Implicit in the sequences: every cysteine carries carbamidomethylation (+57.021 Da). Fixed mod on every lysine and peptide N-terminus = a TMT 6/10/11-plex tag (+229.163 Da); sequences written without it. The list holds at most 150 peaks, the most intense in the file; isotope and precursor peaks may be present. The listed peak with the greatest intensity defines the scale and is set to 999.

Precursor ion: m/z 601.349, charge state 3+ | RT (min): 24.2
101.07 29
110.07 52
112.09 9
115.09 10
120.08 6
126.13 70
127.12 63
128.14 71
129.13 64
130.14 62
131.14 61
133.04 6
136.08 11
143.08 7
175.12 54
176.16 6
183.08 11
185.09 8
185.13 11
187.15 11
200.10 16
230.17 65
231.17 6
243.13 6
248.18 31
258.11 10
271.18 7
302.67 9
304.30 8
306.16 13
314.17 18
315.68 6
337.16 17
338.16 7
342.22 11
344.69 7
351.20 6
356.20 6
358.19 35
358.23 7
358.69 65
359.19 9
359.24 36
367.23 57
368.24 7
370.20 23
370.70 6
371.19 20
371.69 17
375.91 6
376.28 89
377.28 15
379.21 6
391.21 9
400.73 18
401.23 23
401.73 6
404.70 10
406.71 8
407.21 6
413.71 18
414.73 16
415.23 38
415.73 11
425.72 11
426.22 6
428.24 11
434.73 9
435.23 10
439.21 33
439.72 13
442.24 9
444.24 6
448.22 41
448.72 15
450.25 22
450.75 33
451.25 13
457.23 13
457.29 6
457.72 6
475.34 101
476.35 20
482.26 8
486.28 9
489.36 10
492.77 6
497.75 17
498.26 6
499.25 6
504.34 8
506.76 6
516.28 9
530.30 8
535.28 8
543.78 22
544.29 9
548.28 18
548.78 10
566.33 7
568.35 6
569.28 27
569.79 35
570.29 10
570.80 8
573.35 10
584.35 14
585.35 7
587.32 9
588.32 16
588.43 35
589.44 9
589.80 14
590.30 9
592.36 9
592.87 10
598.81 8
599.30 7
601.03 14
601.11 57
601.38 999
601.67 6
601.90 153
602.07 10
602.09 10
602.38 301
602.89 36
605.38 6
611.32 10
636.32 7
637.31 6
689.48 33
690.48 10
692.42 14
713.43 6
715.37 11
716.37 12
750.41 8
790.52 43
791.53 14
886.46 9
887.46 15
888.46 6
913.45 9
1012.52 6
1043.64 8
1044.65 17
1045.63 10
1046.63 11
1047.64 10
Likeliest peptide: HPM[Oxidation]QSSVTTIVK
Match confidence: very high
Competing matches: none in contention
Mods: oxidation on M3; Formula: C73[13C]8H138N18[15N]2O23S; Monoisotopic mass: 1801.0174 Da; Share of listed intensity explained: 31%; Neutral mass: 1801.025 Da; Stretches of unproven order: P2-M3
Peak labels: y(1)+ +K 376.28, y(2)+ +V 475.34, y(3)+ +I 588.43, y(4)+ +T 689.48, y(5)+ +T 790.52, b(1)+ +H 367.23, b(3)+ +PM[Oxidation] 611.32, b(3)++ 306.16, b(4)++ +Q 370.20, b(5)++ +S 413.71, b(6)+ +S 913.45, b(6)++ 457.23, b(7)+ +V 1012.52, b(7)++ 506.76, y(1)-NH3+ 359.24, y(8)-H2O+ 1045.63, y(8)-NH3+ 1046.63, b(5)-H2O++ 404.70, b(6)-H2O++ 448.22, b(7)-H2O++ 497.75, b(8)-H2O++ 548.28, b(9)-H2O++ 598.81, b(9)-NH3++ 599.30, Q immonium 101.07, H immonium 110.07, whole tag 230.17, tag reporter 126.13, tag reporter 127.12, tag reporter 128.14, tag reporter 129.13, tag reporter 130.14, tag reporter 131.14, whole tag iso1 231.17, b(4)++ iso1 370.70, y(1)+ iso1 377.28, b(6)-H2O++ iso1 448.72, b(6)++ iso1 457.72, y(2)+ iso1 476.35, b(8)-H2O++ iso1 548.78, y(3)+ iso1 589.44, y(4)+ iso1 690.48, y(5)+ iso1 791.53

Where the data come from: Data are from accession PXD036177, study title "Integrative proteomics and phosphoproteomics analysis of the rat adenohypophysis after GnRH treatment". The sample was taken from Rattus norvegicus. Recorded for this sample: material: adenohypophysis; multiplexed conditions: negative control and GnRH (gonadorelin) treated. The digest was prepared with trypsin. Note that the data were acquired on Q Exactive HF with HCD fragmentation.